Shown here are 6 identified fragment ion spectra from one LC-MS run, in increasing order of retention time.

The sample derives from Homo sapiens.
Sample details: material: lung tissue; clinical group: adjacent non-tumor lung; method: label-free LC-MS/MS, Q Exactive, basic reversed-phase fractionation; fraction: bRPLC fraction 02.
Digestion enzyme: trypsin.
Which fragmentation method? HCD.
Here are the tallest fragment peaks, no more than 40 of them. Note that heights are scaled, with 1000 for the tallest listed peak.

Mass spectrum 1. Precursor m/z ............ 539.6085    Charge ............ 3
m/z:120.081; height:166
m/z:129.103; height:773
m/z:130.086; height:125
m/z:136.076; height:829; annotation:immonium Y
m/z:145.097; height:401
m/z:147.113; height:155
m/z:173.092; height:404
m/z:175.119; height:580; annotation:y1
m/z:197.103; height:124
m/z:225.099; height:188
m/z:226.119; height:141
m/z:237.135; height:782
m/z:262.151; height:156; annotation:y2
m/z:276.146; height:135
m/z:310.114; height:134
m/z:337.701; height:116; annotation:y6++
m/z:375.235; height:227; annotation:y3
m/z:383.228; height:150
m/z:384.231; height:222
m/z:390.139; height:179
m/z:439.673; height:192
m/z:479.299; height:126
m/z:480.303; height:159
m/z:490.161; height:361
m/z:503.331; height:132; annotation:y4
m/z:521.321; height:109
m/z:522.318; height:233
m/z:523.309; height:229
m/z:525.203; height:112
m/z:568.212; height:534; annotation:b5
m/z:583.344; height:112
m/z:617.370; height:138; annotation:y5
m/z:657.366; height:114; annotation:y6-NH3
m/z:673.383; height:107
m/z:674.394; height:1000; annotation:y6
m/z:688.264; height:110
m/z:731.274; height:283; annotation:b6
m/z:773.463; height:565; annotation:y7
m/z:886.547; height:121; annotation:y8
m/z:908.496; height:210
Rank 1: [+43.0058]-SHGQDYLVGNKLSR
Estimated confidence: 99%

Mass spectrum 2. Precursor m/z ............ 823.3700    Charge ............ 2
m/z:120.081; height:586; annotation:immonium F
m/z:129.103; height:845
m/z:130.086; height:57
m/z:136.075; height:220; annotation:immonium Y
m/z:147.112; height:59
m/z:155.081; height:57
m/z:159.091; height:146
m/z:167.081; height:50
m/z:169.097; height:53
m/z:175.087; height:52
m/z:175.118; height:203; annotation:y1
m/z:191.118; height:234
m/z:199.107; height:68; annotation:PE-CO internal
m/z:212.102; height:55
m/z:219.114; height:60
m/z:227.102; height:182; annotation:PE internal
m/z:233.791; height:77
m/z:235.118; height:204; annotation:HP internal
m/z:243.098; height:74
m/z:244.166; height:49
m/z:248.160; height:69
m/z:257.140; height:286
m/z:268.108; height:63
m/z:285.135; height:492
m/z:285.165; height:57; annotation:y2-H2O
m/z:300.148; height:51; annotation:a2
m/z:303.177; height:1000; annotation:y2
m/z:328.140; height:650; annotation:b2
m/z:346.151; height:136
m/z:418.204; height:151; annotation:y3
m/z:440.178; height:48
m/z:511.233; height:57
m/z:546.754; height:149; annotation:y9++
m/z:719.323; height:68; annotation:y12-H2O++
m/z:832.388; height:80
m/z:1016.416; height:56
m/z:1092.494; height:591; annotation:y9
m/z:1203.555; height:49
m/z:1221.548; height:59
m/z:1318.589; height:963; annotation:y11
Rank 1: [+43.0058]-FHPEPYGLEDDQR
Estimated confidence: 99%

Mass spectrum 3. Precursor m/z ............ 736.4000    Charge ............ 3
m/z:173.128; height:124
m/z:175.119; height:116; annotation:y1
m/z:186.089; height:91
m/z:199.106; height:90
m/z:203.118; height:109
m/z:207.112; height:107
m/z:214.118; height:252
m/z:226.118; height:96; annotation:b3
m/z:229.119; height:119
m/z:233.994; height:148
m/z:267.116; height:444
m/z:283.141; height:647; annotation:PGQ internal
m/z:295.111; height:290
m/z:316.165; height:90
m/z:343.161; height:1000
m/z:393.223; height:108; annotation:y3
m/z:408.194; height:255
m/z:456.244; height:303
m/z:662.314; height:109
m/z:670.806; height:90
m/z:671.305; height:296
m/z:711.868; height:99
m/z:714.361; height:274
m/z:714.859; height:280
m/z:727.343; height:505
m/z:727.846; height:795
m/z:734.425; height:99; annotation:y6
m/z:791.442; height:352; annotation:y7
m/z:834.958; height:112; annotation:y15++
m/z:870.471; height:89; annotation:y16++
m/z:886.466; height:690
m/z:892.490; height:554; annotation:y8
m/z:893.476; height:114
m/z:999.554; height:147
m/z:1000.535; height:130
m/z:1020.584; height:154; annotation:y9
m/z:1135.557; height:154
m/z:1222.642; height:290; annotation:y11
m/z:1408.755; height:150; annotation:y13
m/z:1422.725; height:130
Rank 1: APGQLALFSVSDKTGLVEFAR selected as M+1
Estimated confidence: 90%

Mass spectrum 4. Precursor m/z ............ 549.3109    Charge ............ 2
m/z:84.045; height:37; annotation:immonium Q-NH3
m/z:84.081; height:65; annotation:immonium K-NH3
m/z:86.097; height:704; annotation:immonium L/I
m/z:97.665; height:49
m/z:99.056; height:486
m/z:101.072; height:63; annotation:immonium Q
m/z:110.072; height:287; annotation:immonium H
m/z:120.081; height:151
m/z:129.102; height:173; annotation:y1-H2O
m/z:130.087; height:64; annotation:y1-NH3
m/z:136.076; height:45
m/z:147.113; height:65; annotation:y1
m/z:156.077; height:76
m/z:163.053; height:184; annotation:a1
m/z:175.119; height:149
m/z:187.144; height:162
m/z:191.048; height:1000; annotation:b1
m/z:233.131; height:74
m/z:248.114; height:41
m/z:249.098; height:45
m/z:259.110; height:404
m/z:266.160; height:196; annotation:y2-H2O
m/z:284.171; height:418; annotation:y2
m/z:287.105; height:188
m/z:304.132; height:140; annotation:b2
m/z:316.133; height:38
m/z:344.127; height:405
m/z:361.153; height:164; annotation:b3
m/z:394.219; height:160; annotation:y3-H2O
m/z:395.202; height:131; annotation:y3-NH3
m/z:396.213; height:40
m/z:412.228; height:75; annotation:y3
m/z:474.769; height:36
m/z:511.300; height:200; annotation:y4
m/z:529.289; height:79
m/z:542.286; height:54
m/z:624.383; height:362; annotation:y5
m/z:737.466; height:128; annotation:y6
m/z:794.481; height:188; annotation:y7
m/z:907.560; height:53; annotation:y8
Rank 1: [+43.0058]-M[+15.9949]LGILVQHK
Estimated confidence: 99%

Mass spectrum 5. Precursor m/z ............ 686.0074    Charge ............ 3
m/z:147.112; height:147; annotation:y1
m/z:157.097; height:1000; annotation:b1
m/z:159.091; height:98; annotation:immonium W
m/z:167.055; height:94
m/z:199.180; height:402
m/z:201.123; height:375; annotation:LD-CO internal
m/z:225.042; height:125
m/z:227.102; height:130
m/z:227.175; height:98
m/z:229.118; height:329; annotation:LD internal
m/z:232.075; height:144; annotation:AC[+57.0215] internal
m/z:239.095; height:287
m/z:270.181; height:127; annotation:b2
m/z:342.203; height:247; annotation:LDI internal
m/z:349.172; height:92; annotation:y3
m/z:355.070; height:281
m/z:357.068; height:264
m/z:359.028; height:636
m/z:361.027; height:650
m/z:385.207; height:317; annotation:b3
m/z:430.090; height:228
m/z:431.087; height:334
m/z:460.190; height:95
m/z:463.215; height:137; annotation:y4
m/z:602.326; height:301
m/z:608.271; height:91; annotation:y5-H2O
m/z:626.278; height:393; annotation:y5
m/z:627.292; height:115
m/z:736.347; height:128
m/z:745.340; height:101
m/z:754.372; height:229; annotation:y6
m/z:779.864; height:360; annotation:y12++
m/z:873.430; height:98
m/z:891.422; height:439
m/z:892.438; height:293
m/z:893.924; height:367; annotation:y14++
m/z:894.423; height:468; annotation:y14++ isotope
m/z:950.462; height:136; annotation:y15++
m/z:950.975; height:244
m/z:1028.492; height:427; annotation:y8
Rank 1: [+43.0058]-LLDIAC[+57.0215]WIHHKYNSDK
Estimated confidence: 99%

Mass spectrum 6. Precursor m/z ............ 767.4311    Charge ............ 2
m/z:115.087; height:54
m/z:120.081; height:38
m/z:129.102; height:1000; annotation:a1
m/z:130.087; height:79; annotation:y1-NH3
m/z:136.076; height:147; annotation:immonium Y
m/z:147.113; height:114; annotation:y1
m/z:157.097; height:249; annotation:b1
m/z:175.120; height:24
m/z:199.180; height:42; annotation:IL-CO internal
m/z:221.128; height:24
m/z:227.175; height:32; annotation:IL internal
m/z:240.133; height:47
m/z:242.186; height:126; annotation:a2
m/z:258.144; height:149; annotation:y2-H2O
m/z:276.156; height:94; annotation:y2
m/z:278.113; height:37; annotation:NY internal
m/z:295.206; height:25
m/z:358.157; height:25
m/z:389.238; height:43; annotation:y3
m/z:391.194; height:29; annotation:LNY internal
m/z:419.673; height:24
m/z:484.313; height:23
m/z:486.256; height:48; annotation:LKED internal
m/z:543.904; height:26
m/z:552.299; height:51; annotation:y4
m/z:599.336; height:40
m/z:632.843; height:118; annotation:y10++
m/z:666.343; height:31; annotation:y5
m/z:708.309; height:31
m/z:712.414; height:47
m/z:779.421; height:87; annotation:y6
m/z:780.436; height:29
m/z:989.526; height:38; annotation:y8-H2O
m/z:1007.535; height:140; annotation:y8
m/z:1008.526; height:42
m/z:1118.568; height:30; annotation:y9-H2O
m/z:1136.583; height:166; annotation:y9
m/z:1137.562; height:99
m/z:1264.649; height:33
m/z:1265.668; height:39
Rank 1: [+43.0058]-ILKEDILNYLEK
Estimated confidence: 99%